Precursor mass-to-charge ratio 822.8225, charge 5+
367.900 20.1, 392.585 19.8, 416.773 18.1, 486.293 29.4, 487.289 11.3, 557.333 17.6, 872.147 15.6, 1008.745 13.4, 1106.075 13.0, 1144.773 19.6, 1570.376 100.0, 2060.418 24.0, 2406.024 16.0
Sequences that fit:
  SSSFAEFSQSYAIPETVDPLSVSAQVVGNTLVLEAPLEK - low
Precursor neutral mass: 4109.076 Da
Matched peaks:
367.900 20.1 unassigned, 392.585 19.8 unassigned, 416.773 18.1 unassigned, 486.293 29.4 y4, 487.289 11.3 unassigned, 557.333 17.6 y5, 872.147 15.6 unassigned, 1008.745 13.4 unassigned, 1106.075 13.0 unassigned, 1144.773 19.6 unassigned, 1570.376 100.0 unassigned, 2060.418 24.0 unassigned, 2406.024 16.0 unassigned

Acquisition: The sample originates from Schistosoma mansoni. Recorded for this sample: material: esophageal fragment; time: adult, 45 days after mouse infection. The peptides come from proteins digested with trypsin.